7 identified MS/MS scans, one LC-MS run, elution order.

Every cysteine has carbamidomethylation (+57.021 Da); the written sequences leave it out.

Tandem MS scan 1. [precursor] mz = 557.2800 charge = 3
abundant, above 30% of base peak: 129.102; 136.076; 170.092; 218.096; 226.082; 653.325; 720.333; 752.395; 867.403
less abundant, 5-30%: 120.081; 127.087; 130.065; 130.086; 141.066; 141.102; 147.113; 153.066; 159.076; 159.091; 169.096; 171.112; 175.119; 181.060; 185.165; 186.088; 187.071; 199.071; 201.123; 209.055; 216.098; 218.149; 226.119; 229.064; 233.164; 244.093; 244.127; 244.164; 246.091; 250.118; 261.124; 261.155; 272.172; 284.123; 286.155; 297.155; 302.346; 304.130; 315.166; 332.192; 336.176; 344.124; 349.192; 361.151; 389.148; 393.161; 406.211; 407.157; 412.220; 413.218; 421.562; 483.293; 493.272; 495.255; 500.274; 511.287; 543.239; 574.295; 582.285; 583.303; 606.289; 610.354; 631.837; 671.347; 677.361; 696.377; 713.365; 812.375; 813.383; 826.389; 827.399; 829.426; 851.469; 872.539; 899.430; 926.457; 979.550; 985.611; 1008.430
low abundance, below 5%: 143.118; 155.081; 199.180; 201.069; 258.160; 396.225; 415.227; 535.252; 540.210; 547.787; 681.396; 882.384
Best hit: ENYPADKVVASYANK with an M+1 precursor (secure)
Fragment annotation: 147.11 = y1 | 261.16 = y2 | 332.19 = y3 | 495.26 = y4 | 582.29 = y5 | 653.33 = y6 | 752.40 = y7 | 851.47 = y8 | 979.55 = y9 | 547.79 = y10++ | 583.30 = y11++ | 631.84 = y12++ | 421.56 = y12+++ | 713.37 = y13++ | 244.09 = b2 | 407.16 = b3 | 129.10 = y1-H2O | 130.09 = y1-NH3 | 244.13 = y2-NH3 | 315.17 = y3-NH3 | 226.08 = b2-H2O | 389.15 = b3-H2O | 899.43 = b8-H2O | 216.10 = a2 | 284.12 = internal-PAD | 412.22 = internal-PADK | 511.29 = internal-PADKV | 610.35 = internal-PADKVV | 136.08 = Imm-Y

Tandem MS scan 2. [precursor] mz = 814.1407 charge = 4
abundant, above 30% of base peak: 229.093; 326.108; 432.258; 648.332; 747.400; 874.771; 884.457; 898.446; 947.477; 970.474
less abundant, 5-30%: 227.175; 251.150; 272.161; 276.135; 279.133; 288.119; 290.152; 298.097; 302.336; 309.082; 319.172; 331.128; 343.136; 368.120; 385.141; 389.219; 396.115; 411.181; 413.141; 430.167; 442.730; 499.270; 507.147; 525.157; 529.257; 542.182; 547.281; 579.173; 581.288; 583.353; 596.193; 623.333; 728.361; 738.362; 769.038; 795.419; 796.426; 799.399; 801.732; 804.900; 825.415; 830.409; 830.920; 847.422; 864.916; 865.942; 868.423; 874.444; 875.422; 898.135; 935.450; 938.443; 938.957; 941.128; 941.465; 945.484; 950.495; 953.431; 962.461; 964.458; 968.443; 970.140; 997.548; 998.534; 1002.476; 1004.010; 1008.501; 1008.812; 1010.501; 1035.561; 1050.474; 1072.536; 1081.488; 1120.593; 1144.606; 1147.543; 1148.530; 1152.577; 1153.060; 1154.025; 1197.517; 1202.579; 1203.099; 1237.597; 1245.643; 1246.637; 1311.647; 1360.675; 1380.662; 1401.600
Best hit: NNNSEAFAVCHIYAGKNDTFIHVTDLSGR with an M+3 precursor (secure)
Fragment annotation: 319.17 = y3 | 432.26 = y4 | 547.28 = y5 | 648.33 = y6 | 747.40 = y7 | 884.46 = y8 | 442.73 = y8++ | 997.55 = y9 | 499.27 = y9++ | 1144.61 = y10 | 1245.64 = y11 | 623.33 = y11++ | 1360.68 = y12 | 865.94 = y16++ | 947.48 = y17++ | 1004.01 = y18++ | 1072.54 = y19++ | 1152.58 = y20++ | 801.73 = y21+++ | 1237.60 = y22++ | 825.42 = y22+++ | 874.44 = y23+++ | 941.13 = y25+++ | 970.14 = y26+++ | 229.09 = b2 | 343.14 = b3 | 430.17 = b4 | 868.42 = b23+++ | 938.96 = y17-NH3++ | 326.11 = b3-NH3 | 413.14 = b4-NH3 | 542.18 = b5-NH3 | 251.15 = internal-HI | 288.12 = internal-SEA | 290.15 = internal-AFA | 298.10 = internal-CH | 389.22 = internal-AFAV | 411.18 = internal-CHI | 874.77 = y23+++ 13C | 941.47 = y25+++ 13C | 970.47 = y26+++ 13C | 1246.64 = y11 13C

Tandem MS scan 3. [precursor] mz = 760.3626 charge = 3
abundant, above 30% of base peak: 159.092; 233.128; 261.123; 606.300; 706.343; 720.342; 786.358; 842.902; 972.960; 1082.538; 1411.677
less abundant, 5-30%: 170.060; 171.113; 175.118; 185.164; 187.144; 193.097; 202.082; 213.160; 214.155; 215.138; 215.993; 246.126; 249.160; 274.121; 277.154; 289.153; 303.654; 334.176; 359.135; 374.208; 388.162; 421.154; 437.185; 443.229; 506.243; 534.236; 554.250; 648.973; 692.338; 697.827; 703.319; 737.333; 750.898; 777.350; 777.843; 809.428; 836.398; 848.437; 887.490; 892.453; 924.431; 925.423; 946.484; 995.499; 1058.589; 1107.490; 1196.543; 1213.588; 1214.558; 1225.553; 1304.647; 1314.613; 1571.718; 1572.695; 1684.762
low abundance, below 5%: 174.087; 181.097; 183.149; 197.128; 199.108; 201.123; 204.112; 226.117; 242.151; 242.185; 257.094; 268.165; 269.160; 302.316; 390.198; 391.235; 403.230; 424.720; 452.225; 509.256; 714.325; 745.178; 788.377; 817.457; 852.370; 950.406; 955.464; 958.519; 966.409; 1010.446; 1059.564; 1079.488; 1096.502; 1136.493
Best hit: LGYPYICPTMSFKNPGNYR with an M+1 precursor (secure)
Fragment annotation: 175.12 = y1 | 452.23 = y3 | 606.30 = y5 | 303.65 = y5++ | 720.34 = y6 | 848.44 = y7 | 424.72 = y7++ | 995.50 = y8 | 1082.54 = y9 | 1213.59 = y10 | 1314.61 = y11 | 1411.68 = y12 | 706.34 = y12++ | 1571.72 = y13 | 786.36 = y13++ | 842.90 = y14++ | 924.43 = y15++ | 972.96 = y16++ | 648.97 = y16+++ | 171.11 = b2 | 334.18 = b3 | 1196.54 = b10 | 703.32 = y6-NH3 | 697.83 = y12-NH3++ | 777.35 = y13-H2O++ | 777.84 = y13-NH3++ | 181.10 = internal-PT-H2O | 199.11 = internal-PT | 233.13 = internal-YP-CO | 246.13 = internal-IC-CO | 249.16 = internal-YI-CO | 261.12 = internal-YP | 274.12 = internal-IC | 277.15 = internal-YI | 374.21 = internal-PYI | 437.19 = internal-YIC | 534.24 = internal-PYIC

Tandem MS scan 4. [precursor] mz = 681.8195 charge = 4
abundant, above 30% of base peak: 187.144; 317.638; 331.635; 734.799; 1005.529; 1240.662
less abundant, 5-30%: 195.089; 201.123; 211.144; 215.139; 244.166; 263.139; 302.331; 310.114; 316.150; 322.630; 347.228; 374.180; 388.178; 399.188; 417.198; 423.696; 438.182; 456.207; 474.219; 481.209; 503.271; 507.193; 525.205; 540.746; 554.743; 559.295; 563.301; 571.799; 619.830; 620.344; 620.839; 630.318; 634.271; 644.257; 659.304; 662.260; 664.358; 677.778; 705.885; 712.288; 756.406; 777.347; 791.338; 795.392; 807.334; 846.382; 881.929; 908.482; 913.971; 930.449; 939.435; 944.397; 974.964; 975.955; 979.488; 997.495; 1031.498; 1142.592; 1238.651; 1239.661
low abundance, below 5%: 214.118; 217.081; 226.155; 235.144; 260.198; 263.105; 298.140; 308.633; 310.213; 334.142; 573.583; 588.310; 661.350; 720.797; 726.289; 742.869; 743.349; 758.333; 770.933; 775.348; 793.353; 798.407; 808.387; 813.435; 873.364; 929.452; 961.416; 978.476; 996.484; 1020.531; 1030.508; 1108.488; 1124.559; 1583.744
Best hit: HGDQSHLADFMDNIHPIMTTDSLK with an M+1 precursor (secure)
Fragment annotation: 260.20 = y2 | 347.23 = y3 | 563.30 = y5 | 664.36 = y6 | 795.39 = y7 | 908.48 = y8 | 1005.53 = y9 | 503.27 = y9++ | 1142.59 = y10 | 571.80 = y10++ | 742.87 = y13++ | 808.39 = y14++ | 881.93 = y15++ | 939.44 = y16++ | 974.96 = y17++ | 1031.50 = y18++ | 195.09 = b2 | 310.11 = b3 | 525.21 = b5 | 263.11 = b5++ | 662.26 = b6 | 331.64 = b6++ | 775.35 = b7 | 388.18 = b7++ | 846.38 = b8 | 423.70 = b8++ | 961.42 = b9 | 481.21 = b9++ | 1108.49 = b10 | 554.74 = b10++ | 677.78 = b12++ | 734.80 = b13++ | 791.34 = b14++ | 573.58 = b15+++ | 1124.56 = y10-H2O | 1238.65 = y11-NH3 | 619.83 = y11-NH3++ | 930.45 = y16-H2O++ | 507.19 = b5-H2O | 644.26 = b6-H2O | 322.63 = b6-H2O++ | 758.33 = b7-NH3 | 944.40 = b9-NH3 | 726.29 = b13-NH3++ | 634.27 = a6 | 201.12 = internal-SL | 211.14 = internal-PI | 217.08 = internal-TD | 298.14 = internal-DSL-H2O | 316.15 = internal-DSL | 334.14 = internal-ADF | 417.20 = internal-TDSL | 659.30 = internal-PIMTTD | 1239.66 = y11-NH3 13C | 1240.66 = y11-NH3 13C2

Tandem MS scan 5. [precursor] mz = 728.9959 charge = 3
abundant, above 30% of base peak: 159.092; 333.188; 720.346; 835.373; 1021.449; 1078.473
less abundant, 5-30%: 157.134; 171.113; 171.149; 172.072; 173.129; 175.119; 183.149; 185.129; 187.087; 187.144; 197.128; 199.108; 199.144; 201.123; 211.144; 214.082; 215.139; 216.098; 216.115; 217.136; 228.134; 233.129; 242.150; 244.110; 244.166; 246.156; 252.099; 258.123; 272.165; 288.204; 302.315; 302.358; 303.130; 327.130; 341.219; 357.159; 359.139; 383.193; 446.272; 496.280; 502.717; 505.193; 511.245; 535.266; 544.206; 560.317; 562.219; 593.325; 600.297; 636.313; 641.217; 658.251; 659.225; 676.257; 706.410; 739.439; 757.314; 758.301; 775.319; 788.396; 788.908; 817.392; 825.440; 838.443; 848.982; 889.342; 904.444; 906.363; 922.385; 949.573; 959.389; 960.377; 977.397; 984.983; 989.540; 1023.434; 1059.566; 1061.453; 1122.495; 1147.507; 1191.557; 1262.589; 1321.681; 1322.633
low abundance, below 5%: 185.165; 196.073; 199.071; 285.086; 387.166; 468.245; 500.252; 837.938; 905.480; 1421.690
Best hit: NGPYEDIMALGWDCNISAR with an M+3 precursor (secure)
Fragment annotation: 175.12 = y1 | 246.16 = y2 | 333.19 = y3 | 446.27 = y4 | 560.32 = y5 | 720.35 = y6 | 835.37 = y7 | 1021.45 = y8 | 1078.47 = y9 | 1191.56 = y10 | 1262.59 = y11 | 172.07 = b2 | 676.26 = b6 | 502.72 = y8-NH3++ | 1061.45 = y9-NH3 | 252.10 = b3-NH3 | 544.21 = b5-NH3 | 658.25 = b6-H2O | 659.23 = b6-NH3 | 157.13 = internal-AL-CO | 171.11 = internal-LG | 173.13 = internal-IS-CO | 185.13 = internal-AL | 201.12 = internal-IS | 216.12 = internal-GW-CO | 228.13 = internal-NI | 242.15 = internal-ALG | 244.11 = internal-GW | 505.19 = internal-PYED | 159.09 = Imm-W

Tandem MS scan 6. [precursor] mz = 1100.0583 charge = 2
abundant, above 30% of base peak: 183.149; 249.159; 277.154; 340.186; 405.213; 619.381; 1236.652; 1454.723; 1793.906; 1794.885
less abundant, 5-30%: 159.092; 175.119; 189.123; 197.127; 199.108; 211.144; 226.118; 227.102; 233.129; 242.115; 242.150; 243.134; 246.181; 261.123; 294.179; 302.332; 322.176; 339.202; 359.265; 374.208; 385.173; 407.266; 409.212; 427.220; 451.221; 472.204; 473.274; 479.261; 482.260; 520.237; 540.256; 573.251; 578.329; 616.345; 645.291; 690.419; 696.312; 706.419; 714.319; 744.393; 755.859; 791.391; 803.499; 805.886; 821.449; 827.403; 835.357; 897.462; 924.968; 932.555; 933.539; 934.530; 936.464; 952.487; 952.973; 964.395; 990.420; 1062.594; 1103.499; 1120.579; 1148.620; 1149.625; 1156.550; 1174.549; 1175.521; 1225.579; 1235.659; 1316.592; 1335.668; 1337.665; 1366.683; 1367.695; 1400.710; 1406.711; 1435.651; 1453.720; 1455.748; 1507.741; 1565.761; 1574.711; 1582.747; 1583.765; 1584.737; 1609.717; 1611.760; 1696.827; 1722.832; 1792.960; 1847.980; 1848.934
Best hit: YLQPLESMSSEELAPYIVK with an M+2 precursor (secure)
Fragment annotation: 246.18 = y2 | 359.27 = y3 | 619.38 = y5 | 690.42 = y6 | 803.50 = y7 | 1148.62 = y10 | 1235.66 = y11 | 1366.68 = y12 | 1453.72 = y13 | 277.15 = b2 | 405.21 = b3 | 744.39 = b6 | 249.16 = a2 | 322.18 = internal-PLE-H2O | 339.20 = internal-LQP | 340.19 = internal-PLE | 374.21 = internal-PYI | 427.22 = internal-PLES | 473.27 = internal-PYIV | 645.29 = internal-PLESMS | 1149.63 = y10 13C | 1236.65 = y11 13C | 1367.70 = y12 13C | 1454.72 = y13 13C

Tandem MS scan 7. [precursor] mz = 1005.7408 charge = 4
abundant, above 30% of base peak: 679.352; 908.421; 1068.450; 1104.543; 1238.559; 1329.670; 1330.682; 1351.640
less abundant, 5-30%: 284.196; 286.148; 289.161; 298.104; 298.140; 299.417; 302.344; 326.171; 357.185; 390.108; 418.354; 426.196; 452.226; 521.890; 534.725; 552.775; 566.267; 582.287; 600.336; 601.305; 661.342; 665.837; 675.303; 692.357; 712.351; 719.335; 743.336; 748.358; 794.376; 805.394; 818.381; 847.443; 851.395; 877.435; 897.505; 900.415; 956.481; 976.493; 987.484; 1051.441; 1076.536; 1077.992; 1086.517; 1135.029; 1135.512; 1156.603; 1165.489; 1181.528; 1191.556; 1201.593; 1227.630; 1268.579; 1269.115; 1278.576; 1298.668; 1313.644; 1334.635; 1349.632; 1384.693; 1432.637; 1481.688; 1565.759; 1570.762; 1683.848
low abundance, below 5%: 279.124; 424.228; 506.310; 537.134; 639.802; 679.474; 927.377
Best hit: ERAPPQPAEQPPPLTADDEDNIATIIGICGGDLNYNR with an M+2 precursor (probable); alternatively ERAPPQPAEQPPPLTADDEDN[+0.9840]IATIIGICGGDLNYNR with an M+1 precursor (outside chance)
Either deamidation, or the instrument picked a heavier isotope.
Fragment annotation under the best match: 289.16 = y2 | 452.23 = y3 | 566.27 = y4 | 794.38 = y6 | 851.40 = y7 | 426.20 = y7++ | 908.42 = y8 | 1068.45 = y9 | 534.73 = y9++ | 1181.53 = y10 | 1238.56 = y11 | 1351.64 = y12 | 1565.76 = y14 | 286.15 = b2 | 357.19 = b3 | 679.35 = b6 | 847.44 = b8 | 424.23 = b8++ | 976.49 = b9 | 1104.54 = b10 | 552.78 = b10++ | 1201.59 = b11 | 601.31 = b11++ | 1298.67 = b12 | 1077.99 = b20++ | 1135.03 = b21++ | 1191.56 = b22++ | 1051.44 = y9-NH3 | 1334.64 = y12-NH3 | 661.34 = b6-H2O | 1086.52 = b10-H2O | 1268.58 = b24-H2O++ | 1269.12 = b24-NH3++ | 284.20 = internal-IIG | 298.14 = internal-PAE | 390.11 = internal-CGGD

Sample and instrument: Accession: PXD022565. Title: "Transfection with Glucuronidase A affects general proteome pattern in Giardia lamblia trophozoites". The sample derives from Giardia duodenalis assemblage B. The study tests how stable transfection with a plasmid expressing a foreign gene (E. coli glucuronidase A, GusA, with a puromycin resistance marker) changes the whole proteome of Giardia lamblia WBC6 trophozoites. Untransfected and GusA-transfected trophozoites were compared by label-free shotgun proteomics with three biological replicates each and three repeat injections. The proteins had been digested by trypsin. Tandem mass spectra were obtained on Q Exactive HF by means of HCD fragmentation.